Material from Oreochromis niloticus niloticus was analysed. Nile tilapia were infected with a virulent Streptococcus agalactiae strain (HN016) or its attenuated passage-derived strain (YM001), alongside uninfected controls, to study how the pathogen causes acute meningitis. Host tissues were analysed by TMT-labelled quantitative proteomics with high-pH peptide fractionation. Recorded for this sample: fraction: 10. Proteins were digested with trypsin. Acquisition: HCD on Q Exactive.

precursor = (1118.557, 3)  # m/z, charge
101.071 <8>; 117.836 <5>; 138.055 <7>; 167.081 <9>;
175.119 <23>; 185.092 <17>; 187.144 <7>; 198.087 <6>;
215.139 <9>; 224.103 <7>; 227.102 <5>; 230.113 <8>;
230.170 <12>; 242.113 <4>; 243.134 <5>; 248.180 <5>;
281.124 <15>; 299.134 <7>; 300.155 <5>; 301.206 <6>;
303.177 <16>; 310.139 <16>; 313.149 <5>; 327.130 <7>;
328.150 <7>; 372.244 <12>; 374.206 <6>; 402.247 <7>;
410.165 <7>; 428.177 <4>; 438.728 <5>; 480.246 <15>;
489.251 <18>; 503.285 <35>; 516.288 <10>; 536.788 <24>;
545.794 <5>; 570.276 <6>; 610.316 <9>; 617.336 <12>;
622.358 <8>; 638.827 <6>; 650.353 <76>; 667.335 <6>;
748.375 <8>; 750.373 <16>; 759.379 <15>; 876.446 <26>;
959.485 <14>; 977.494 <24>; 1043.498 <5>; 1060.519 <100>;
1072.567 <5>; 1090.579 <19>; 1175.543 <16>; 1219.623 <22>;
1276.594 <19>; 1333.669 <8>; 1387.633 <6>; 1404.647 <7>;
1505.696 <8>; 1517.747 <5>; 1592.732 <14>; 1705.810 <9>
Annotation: 101.071 Q immonium | 167.081 PS-H2O internal | 175.119 y1 | 185.092 PS internal | 187.144 TL-CO internal | 215.139 TL internal | 227.102 PE internal | 230.113 TQ internal | 230.170 intact tag | 243.134 LE internal | 300.155 LEG internal | 301.206 b1 | 303.177 y2 | 310.139 PET-H2O internal | 313.149 PSQ internal | 328.150 PET internal | 372.244 b2 | 402.247 y3 | 428.177 DPSQ internal | 503.285 b3 | 516.288 y4 | 570.276 PETLE internal | 617.336 y5 | 622.358 a4 | 650.353 b4 | 748.375 y6 | 876.446 b6 | 959.485 b7-H2O | 977.494 b7 | 1043.498 y9-NH3 | 1060.519 y9 | 1072.567 b8-H2O | 1090.579 b8 | 1175.543 y10 | 1219.623 b9 | 1276.594 y11 | 1333.669 b11 | 1387.633 y12-NH3 | 1404.647 y12 | 1505.696 y13 | 1517.747 b13-H2O | 1592.732 y14 | 1705.810 y15
Call: [TMT6plex]-AAMFPETLEGGTTILSTQTDPSQMTNVQR
Confidence: very likely
Lower-ranked matches: none
PTMs: a TMT 6/10/11-plex tag on the N-terminus | Theoretical neutral mass: 3352.6482 Da | Matched intensity: 77% | Bonds covered: 22 of 28 | Protein: Junction plakoglobin a (JUP, I3KRC8)